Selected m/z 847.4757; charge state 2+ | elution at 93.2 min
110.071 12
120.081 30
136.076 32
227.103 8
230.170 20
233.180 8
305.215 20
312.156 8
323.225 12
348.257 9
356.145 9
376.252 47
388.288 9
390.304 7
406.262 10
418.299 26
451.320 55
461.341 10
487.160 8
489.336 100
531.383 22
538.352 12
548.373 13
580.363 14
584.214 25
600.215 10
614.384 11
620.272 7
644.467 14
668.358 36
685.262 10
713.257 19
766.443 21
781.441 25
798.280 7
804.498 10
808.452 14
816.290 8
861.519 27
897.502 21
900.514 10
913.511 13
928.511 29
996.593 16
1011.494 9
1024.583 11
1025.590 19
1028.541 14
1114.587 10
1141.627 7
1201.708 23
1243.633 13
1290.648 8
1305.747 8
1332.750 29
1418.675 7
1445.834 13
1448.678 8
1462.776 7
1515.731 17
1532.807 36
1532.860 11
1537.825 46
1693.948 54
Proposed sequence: (tmtpro)-TFDLFWEK(tmtpro)
Confidence in the match: 99%
Mods: a TMTpro tag on the N-terminus and a TMTpro tag on K8
Elemental formula: C70[13C]14H122N12[15N]4O20
Monoisotopic mass: 1692.9372 Da
Share of listed intensity explained: 29%
Backbone bonds with an ion: 7 of 7
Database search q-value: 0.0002
Residues whose order the peaks leave open: none
Identified fragments: 120.081: imm. F | 305.215: tag ion | 406.262: b1 | 451.320: y1 | 580.363: y2 | 668.358: b3 | 766.443: y3 | 781.441: b4 | 900.514: a5 | 913.511: y4 | 928.511: b5 | 1114.587: b6 | 1141.627: y6 | 1243.633: b7 | 1693.948: p

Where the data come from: Organism of origin: Rattus norvegicus. Sample conditions: material: hippocampus; time: young adult (8 weeks old at start); tmt mix: ethanol gavage and water gavage rats; fraction: 12. Peptides were generated by digestion with trypsin. The experiment used Q Exactive HF as its mass spectrometer.